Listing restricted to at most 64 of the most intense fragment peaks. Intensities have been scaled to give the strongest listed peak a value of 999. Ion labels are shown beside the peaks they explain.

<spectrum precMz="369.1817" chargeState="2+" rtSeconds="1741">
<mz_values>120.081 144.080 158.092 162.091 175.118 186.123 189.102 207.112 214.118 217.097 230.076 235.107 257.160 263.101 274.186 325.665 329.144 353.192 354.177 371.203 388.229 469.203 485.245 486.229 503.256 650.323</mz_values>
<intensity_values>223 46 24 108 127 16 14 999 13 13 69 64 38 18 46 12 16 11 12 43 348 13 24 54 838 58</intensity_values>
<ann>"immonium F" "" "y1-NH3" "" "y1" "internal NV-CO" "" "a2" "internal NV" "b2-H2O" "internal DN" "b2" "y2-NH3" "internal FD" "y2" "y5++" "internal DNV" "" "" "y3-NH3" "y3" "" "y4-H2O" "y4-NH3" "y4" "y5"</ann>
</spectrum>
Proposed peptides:
1. SFDNVR (confidence 99%)
Modifications: none; Chemical formula: C31H48N10O11; Calculated mass: 736.3504 Da; Mass error: -2.1 ppm; Share of listed intensity explained: 94%; Taxon: Homo sapiens; Precursor neutral mass: 736.349 Da; Order taken from the database: none

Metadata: The sample derives from Homo sapiens. Enzyme: trypsin. Fragmented using HCD.